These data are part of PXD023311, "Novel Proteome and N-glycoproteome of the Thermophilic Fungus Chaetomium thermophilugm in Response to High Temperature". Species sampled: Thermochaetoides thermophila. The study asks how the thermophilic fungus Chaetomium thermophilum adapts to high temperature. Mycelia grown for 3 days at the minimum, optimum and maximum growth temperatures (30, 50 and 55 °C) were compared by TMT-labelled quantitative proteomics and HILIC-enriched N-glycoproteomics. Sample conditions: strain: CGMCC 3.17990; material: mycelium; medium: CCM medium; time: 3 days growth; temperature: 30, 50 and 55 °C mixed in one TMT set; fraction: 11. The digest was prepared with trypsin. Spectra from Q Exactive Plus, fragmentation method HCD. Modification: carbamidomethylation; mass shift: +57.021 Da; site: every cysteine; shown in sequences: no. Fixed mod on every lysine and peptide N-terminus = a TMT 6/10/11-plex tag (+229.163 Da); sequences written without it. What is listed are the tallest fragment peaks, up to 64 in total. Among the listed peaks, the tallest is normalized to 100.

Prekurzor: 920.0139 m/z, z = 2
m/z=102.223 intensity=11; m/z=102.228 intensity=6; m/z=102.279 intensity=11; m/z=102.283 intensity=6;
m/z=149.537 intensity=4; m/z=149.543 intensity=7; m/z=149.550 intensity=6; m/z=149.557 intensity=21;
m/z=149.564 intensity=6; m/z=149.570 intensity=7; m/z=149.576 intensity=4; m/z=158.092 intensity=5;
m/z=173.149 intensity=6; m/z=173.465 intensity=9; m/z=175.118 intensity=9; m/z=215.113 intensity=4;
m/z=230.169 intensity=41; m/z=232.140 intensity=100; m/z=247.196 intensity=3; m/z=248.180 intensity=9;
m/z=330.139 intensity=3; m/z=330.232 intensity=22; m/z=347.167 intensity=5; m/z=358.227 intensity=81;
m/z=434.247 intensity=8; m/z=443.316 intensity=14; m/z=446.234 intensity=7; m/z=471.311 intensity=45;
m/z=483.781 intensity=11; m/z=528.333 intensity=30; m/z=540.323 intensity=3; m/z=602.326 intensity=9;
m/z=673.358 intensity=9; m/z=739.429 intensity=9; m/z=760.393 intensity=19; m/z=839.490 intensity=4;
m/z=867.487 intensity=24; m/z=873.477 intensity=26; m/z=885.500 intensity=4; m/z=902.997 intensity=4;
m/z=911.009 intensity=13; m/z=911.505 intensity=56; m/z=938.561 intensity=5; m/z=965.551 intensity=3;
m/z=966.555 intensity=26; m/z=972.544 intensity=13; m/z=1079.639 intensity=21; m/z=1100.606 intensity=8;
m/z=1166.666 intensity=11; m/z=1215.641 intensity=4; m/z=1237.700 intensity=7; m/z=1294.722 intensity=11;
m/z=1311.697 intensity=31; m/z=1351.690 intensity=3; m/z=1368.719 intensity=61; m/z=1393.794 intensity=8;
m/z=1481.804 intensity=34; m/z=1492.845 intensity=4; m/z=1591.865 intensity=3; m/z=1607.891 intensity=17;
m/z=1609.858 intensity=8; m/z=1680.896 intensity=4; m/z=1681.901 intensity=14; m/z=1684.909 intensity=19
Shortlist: {"QLGPNQVLSAGVVDGR": "99%"}
Molecular formula: C76[13C]4H136N23[15N]O25; Calculated mass: 1838.0213 Da; Precursor error: -4.4 ppm; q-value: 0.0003; Protein: 5-methyltetrahydropteroyltriglutamate--homocysteine S-methyltransferase (CTHT_0023250, G0S4R4); Organism: Chaetomium thermophilum; Observed mass: 1838.013 Da; Order not fixed by the main ion series: P4-N5
Annotated peaks:
  158.092 y1-NH3
  175.118 y1
  215.113 y2-NH3
  230.169 whole tag
  232.140 y2
  330.139 y3-NH3
  330.232 a1
  347.167 y3
  358.227 b1
  443.316 a2
  446.234 y4
  471.311 b2
  528.333 b3
  602.326 y6
  673.358 y7
  739.429 b5
  760.393 y8
  839.490 a6
  867.487 b6
  873.477 y9
  911.009 precursor-H2O^2+
  911.505 precursor-NH3^2+
  938.561 a7
  966.555 b7
  972.544 y10
  1079.639 b8
  1100.606 y11
  1166.666 b9
  1237.700 b10
  1294.722 b11
  1311.697 y13
  1351.690 y14-NH3
  1368.719 y14
  1393.794 b12
  1481.804 y15
  1607.891 b14